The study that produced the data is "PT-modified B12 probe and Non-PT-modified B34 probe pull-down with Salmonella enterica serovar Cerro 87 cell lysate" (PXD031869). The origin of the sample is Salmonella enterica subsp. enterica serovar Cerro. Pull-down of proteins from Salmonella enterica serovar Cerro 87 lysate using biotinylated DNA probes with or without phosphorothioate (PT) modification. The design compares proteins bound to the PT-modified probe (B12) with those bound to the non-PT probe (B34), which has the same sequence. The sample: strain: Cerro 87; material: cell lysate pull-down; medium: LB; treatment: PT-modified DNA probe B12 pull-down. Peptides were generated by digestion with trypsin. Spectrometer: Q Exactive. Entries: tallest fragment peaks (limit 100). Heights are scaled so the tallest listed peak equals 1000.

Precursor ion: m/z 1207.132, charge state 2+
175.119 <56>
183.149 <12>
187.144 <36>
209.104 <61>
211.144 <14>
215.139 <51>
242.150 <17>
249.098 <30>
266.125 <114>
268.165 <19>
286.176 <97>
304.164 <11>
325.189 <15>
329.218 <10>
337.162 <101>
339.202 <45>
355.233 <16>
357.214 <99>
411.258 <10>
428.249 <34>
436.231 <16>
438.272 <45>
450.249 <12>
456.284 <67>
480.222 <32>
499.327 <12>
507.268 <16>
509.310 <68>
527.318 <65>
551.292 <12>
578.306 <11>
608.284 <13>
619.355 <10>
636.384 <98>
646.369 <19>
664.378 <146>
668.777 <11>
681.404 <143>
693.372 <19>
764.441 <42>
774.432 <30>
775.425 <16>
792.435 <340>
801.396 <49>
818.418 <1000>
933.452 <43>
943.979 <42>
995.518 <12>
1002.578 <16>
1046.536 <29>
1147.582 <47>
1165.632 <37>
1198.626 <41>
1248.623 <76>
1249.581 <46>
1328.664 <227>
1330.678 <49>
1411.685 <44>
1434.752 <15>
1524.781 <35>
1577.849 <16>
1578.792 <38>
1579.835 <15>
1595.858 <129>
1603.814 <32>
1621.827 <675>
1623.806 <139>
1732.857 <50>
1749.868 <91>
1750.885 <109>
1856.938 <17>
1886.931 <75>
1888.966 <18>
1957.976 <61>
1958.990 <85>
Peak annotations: {"y1": 175.119, "y4": 480.222, "y5": 608.284, "y7": 818.418, "y8": 933.452, "y9": 1046.536, "y10": 1147.582, "y11": 1248.623, "y12": 1411.685, "y13": 1524.781, "y14": 1621.827, "y15": 1749.868, "y16": 1886.931, "y16 2+": 943.979, "y17": 1957.976, "b2": 215.139, "b3": 286.176, "b4": 357.214, "b5": 456.284, "b6": 527.318, "b7": 664.378, "b8": 792.435, "b10": 1002.578, "b11": 1165.632, "b15": 1595.858, "y7-NH3": 801.396, "y14-H2O": 1603.814, "y15-NH3": 1732.857, "b3-H2O": 268.165, "b4-H2O": 339.202, "b5-H2O": 438.272, "b6-H2O": 509.310, "b7-H2O": 646.369, "b8-H2O": 774.432, "b8-NH3": 775.425, "b15-H2O": 1577.849, "b15-NH3": 1578.792, "a2": 187.144, "a4": 329.218, "a6": 499.327, "a7": 636.384, "a8": 764.441, "prec-NH3 2+": 1198.626, "internal PL-CO": 183.149, "internal AH": 209.104, "internal PL": 211.144, "internal LQ": 242.150, "internal HQ": 266.125, "internal AHQ": 337.162, "internal LAAV": 355.233, "internal VAHQ": 436.231, "y15 isotope": 1750.885, "y17 isotope": 1958.990}
Best match: TLAAVAHQPLYTTLDPLQSMSR (confidence 99%)
Modified residues: none
Monoisotopic mass: 2412.2471 Da
Intensity explained: 84%
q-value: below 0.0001